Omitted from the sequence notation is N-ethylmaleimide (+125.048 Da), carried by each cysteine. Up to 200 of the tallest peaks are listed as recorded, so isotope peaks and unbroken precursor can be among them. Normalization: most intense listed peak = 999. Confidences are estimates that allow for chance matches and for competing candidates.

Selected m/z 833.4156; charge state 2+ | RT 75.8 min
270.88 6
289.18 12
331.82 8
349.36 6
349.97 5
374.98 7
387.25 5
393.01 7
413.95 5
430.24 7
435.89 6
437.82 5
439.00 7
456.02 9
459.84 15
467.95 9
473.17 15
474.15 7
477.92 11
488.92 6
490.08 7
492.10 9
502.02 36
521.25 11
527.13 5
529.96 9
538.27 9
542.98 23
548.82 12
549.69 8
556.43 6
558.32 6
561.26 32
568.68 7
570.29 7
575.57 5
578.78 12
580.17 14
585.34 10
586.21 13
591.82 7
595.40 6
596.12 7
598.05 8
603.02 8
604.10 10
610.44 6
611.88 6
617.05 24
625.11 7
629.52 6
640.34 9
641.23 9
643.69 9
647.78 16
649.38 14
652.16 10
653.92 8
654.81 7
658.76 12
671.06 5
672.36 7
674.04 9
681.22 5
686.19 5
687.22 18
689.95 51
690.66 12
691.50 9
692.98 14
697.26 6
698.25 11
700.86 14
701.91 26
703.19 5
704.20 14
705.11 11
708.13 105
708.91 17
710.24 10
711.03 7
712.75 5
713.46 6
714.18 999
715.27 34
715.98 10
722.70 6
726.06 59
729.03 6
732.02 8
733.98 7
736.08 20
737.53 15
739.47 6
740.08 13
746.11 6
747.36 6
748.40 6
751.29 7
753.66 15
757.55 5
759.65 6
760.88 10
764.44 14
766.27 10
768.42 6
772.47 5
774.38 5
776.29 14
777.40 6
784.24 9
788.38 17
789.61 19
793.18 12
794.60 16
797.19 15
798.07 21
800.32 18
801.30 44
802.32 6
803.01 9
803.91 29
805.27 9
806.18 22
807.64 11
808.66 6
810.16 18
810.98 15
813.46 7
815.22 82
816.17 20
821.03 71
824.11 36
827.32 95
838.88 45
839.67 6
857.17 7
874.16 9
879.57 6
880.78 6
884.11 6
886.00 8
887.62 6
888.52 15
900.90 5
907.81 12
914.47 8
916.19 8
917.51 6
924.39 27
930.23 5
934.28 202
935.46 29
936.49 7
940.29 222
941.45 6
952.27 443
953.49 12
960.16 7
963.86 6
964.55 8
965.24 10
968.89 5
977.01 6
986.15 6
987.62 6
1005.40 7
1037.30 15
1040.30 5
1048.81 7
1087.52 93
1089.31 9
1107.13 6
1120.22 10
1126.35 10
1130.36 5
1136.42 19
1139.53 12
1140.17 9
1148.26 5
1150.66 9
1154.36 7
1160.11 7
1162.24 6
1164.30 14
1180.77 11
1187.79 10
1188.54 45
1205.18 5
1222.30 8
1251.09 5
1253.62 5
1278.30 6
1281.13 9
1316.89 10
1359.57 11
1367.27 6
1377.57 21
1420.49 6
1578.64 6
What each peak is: {"502.02": "y5+", "617.05": "y6+", "714.18": "y7+", "827.32": "y8+", "940.29": "y9+", "1087.52": "y10+", "1188.54": "y11+", "726.06": "b6+", "952.27": "b8+", "1377.57": "b12+", "561.26": "b5-H2O+", "708.13": "b6-H2O+", "821.03": "b7-H2O+", "934.28": "b8-H2O+", "924.39": "a8+", "824.11": "precursor-H2O++", "715.27": "y7+ M+1", "935.46": "b8-H2O+ M+1", "941.45": "y9+ M+1"}
Sequences that fit:
1. EGYQTFIIPDNVGGR [high, 99%]
PTMs: none
Bond coverage: 8 of 14
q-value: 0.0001
Order not shown by the fragments: E1-Q4, N11-V12, G13-R15

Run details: Proteolysis was carried out with trypsin. Precursors were fragmented using CID; instrument: Orbitrap Fusion Lumos. Fragments were measured at unit resolution, so match them within 0.5 m/z.